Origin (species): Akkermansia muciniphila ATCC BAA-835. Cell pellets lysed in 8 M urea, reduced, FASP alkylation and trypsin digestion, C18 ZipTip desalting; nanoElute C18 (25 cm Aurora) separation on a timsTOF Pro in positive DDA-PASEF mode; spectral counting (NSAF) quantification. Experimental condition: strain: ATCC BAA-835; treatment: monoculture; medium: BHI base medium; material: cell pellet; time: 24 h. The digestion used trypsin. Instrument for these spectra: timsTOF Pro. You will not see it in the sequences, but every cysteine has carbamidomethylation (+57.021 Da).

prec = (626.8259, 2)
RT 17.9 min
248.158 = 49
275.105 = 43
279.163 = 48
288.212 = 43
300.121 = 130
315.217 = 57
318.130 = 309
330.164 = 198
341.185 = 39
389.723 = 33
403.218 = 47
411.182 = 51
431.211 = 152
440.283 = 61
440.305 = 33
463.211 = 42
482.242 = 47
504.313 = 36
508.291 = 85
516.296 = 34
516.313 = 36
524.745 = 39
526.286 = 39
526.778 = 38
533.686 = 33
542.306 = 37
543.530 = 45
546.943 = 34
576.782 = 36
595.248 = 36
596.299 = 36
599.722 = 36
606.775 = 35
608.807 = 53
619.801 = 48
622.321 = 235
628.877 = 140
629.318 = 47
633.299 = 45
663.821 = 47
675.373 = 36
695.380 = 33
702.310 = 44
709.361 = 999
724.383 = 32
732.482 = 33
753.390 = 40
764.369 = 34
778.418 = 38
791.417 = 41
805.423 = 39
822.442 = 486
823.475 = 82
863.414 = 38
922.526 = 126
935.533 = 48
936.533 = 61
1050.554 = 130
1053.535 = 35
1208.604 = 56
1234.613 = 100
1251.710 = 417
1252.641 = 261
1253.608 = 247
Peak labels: y4 = 508.291, y5 = 622.321, y6 = 709.361, y7 = 822.442, y8 = 935.533, y9 = 1050.554, b3 = 318.130, b4 = 431.211, y7-17 = 805.423, y7-17^2 = 403.218, b3-18 = 300.121, b5-18 = 526.286, int. TDL = 330.164
Possible peptides:
1. TTDLLSNYGIR | almost certain
Elemental formula: C54H89N15O19; Precursor error: -6.9 ppm; Intensity explained: 48%; Cleavages seen: 6 of 10; Residues whose order the peaks leave open: Y8-R11